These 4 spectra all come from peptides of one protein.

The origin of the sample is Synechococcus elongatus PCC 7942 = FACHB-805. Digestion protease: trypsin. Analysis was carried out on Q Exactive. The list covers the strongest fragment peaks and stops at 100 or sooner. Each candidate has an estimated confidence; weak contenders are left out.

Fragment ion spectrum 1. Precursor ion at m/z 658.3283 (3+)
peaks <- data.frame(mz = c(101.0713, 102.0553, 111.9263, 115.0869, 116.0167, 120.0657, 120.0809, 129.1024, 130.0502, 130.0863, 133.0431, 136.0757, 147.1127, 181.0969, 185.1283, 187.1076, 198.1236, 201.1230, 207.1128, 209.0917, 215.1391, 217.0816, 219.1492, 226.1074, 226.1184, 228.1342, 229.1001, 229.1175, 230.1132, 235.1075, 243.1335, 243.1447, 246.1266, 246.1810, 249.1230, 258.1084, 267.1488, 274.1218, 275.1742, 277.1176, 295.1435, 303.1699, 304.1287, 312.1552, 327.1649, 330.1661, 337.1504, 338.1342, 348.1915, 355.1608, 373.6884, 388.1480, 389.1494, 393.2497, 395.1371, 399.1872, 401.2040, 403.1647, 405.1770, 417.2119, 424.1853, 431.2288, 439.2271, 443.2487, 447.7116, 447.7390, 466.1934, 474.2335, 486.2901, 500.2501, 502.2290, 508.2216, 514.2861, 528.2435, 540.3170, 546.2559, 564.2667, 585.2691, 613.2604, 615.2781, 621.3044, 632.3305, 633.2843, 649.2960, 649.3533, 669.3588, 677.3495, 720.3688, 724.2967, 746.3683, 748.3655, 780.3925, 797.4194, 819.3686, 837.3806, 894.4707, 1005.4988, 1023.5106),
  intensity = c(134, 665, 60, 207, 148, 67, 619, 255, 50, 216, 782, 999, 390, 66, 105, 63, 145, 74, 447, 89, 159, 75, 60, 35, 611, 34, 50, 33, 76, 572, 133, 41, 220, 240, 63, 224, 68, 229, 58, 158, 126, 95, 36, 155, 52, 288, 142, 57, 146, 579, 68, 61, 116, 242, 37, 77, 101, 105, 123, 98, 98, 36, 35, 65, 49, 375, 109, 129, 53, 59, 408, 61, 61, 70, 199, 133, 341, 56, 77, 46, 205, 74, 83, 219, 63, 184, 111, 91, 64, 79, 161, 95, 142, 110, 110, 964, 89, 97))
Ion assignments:
ion	m/z
y1	147.1127
y2	246.1810
y3	393.2497
y4	540.3170
y5	669.3588
y6	797.4194
y7	894.4707
y7^2	447.7390
y8	1023.5106
b2	235.1075
b3	348.1915
b5	564.2667
b6	677.3495
b7	837.3806
y1-H2O	129.1024
y1-NH3	130.0863
y6-NH3	780.3925
y7-NH3^2	439.2271
y8-H2O	1005.4988
b4-H2O	431.2288
b5-H2O	546.2559
b7-H2O	819.3686
a2	207.1128
a6	649.3533
int. AL	185.1283
int. PQ-CO	198.1236
int. DL-CO	201.1230
int. LT	215.1391
int. TD	217.0816
int. PQ	226.1184
int. DL	229.1175
int. QE-CO	230.1132
int. LE	243.1335
int. LC(+57.02)-CO	246.1266
int. EF-CO	249.1230
int. QE	258.1084
int. FF-CO	267.1488
int. LC(+57.02)	274.1218
int. EF	277.1176
int. FF	295.1435
int. LTD-H2O	312.1552
int. LTD	330.1661
int. EPQ-H2O	337.1504
int. EPQ	355.1608
int. DLC(+57.02)	389.1494
int. ALTD	401.2040
int. C(+57.02)LE	403.1647
int. QEF	405.1770
int. EFF	424.1853
int. LTDL	443.2487
int. DLC(+57.02)L	502.2290
int. PQEFF	649.2960
int. PQEFFV	748.3655
imm Q	101.0713
imm E	102.0553
imm F	120.0809
imm C(cam)	133.0431
imm Y	136.0757
Proposed peptide: YALTDLC(+57.02)LEPQEFFVK
ID confidence: firm, 99%

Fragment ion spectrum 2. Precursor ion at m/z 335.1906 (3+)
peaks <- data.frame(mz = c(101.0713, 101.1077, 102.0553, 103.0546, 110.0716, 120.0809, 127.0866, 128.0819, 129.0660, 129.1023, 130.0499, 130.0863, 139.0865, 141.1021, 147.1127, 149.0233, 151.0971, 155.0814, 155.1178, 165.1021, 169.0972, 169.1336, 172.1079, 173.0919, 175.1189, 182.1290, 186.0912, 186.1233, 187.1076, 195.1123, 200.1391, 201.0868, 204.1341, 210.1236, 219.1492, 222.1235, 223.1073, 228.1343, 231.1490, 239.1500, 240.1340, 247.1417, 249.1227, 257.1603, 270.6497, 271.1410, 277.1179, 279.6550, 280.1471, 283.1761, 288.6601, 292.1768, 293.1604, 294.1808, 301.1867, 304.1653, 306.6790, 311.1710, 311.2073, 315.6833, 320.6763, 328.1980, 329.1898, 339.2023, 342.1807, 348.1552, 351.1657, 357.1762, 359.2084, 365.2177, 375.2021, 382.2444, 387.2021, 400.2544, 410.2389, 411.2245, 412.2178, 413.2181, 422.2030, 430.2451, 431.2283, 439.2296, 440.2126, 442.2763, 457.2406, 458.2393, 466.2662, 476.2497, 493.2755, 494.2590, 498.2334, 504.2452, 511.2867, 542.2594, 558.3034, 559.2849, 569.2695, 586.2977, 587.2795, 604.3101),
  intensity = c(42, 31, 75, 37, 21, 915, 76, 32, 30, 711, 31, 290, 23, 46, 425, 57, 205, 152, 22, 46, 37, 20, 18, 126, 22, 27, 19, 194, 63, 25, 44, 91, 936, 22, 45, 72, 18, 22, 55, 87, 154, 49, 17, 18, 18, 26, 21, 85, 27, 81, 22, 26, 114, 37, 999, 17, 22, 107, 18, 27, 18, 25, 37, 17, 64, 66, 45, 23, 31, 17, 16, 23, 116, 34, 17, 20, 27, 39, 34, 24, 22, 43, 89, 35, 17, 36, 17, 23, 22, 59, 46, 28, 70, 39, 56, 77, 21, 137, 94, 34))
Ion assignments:
ion	m/z
y1	147.1127
y2	204.1341
y3	301.1867
y3^2	151.0971
y4	400.2544
b2	257.1603
b3	328.1980
b4	457.2406
b5	604.3101
y1-H2O	129.1023
y1-NH3	130.0863
y2-H2O	186.1233
y2-NH3	187.1076
y3-H2O	283.1761
y4-H2O	382.2444
b2-H2O	239.1500
b2-NH3	240.1340
b2-H2O^2	120.0809
b3-NH3	311.1710
b4-H2O	439.2296
b4-NH3	440.2126
b5-H2O	586.2977
b5-NH3	587.2795
a1	101.0713
p-H2O^3	329.1898
int. PG-CO	127.0866
int. PG	155.0814
int. AE-CO	173.0919
int. KA	200.1391
int. AE	201.0868
int. FV-CO	219.1492
int. FV	247.1417
int. EF-CO	249.1227
int. EF	277.1179
int. AEF	348.1552
int. KAEF	476.2497
imm K	101.1077
imm E	102.0553
Proposed peptide: QKAEFVPGK
ID confidence: firm, 99%

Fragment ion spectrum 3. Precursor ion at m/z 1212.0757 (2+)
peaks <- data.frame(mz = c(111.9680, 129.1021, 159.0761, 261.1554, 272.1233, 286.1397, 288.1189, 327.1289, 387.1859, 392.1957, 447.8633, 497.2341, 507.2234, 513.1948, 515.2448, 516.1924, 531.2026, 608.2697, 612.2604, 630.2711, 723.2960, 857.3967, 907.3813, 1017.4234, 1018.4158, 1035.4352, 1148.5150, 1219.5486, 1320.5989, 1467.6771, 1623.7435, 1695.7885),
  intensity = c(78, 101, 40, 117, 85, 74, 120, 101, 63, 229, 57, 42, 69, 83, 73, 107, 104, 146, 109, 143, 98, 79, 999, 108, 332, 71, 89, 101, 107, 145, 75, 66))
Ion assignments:
ion	m/z
y3	261.1554
y4	392.1957
y5	507.2234
y6	608.2697
y7	723.2960
y9	907.3813
y10	1035.4352
y11	1148.5150
y12	1219.5486
y13	1320.5989
y14	1467.6771
b3	272.1233
b7	630.2711
b10	857.3967
y1-H2O	129.1021
y10-H2O	1017.4234
y10-NH3	1018.4158
b7-H2O	612.2604
int. TG	159.0761
int. GEV	286.1397
int. TGE	288.1189
int. TGEV	387.1859
int. PSDTD	516.1924
Proposed peptide: VDGATGEVAGVFTAIQPSDTDMGGK
ID confidence: firm, 99%

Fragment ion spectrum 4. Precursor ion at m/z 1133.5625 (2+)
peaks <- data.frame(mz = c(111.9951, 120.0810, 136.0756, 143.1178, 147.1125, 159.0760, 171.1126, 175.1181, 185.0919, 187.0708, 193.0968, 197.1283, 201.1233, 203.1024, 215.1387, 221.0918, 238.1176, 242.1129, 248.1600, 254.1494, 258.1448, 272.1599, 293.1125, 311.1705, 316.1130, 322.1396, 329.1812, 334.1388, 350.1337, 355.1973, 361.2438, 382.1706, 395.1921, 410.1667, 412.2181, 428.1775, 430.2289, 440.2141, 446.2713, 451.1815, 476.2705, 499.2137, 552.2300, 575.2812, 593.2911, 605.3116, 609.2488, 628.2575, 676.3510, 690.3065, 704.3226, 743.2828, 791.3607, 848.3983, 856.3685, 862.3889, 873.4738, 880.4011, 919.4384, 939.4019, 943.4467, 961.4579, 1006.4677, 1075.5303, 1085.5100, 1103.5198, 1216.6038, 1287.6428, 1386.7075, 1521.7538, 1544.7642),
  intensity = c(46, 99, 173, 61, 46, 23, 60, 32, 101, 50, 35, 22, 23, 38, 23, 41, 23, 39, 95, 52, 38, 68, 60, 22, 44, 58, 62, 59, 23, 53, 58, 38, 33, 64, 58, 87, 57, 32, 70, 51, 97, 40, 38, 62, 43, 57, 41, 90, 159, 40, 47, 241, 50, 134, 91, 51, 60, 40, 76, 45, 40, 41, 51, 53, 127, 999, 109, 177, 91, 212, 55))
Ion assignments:
ion	m/z
y1	147.1125
y2	248.1600
y3	361.2438
y4	476.2705
y5	605.3116
y6	676.3510
y8	848.3983
y9	919.4384
y10	1006.4677
y11	1103.5198
y12	1216.6038
y13	1287.6428
y14	1386.7075
y16	1544.7642
b2	171.1126
b3	272.1599
b5	430.2289
b6	593.2911
b9	880.4011
y11-H2O	1085.5100
b3-H2O	254.1494
b4-H2O	355.1973
b5-H2O	412.2181
b6-H2O	575.2812
b7-H2O	704.3226
b8-H2O	791.3607
b9-H2O	862.3889
b10-H2O	961.4579
a2	143.1178
int. TG	159.0760
int. PS	185.0919
int. DA	187.0708
int. GY-CO	193.0968
int. LT-H2O	197.1283
int. TT	203.1024
int. LT	215.1387
int. GY	221.0918
int. SAV	258.1448
int. YE	293.1125
int. DAE	316.1130
int. TGY	322.1396
int. SAVA	329.1812
int. GYE	350.1337
int. PSAGD	428.1775
int. TGYE	451.1815
int. PSAGDA	499.2137
imm Y	136.0756
Proposed peptide: GLTTGYESAVAIPSAGDAEDLTK
ID confidence: firm, 99%

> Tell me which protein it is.
Photosystem II extrinsic protein O (psbO, P11472).

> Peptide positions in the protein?
YALTDLCLEPQEFFVK (66-81), QKAEFVPGK (89-97), GLTTGYESAVAIPSAGDAEDLTK (191-213), VDGATGEVAGVFTAIQPSDTDMGGK (233-257).

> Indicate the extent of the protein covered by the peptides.
26% coverage, from 73 of 277 residues.